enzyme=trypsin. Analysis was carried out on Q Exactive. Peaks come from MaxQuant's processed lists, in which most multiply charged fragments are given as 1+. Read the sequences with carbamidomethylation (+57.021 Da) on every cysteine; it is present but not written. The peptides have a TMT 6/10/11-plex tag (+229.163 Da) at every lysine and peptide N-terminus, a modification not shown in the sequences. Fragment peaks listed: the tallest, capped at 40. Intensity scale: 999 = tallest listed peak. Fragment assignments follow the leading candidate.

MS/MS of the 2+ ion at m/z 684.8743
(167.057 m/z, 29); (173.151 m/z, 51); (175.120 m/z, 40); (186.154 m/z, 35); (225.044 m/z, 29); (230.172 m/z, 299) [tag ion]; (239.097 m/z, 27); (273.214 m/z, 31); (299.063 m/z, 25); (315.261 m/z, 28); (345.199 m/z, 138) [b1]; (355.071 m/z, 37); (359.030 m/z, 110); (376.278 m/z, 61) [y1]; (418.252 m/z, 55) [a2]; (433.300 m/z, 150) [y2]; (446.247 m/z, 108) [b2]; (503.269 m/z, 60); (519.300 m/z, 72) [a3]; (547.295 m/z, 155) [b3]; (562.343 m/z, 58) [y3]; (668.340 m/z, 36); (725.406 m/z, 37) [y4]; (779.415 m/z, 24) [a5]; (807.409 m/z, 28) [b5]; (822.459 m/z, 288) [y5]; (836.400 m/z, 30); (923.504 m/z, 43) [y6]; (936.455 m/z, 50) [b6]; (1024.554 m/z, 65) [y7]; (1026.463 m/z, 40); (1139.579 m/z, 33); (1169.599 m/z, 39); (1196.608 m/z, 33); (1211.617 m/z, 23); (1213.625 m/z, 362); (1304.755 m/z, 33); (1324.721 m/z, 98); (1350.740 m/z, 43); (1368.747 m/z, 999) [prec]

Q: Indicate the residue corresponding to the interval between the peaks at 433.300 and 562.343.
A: The match is glutamate (E): gap 129.043, residue mass 129.043.

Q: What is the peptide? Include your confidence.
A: DTTPYEGK - 0.99

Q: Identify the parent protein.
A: 30S ribosomal protein S1 (rpsA, Q0KDH6), residues 148 to 155.

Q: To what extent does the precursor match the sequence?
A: Against the calculated m/z of 684.8742, the error is +0.2 ppm.

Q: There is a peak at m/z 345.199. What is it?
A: Assignment for m/z 345.199: b1, i.e. the first residue (D), charge 1+.

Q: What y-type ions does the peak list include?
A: y1, y2, y3, y4, y5, y6 and y7.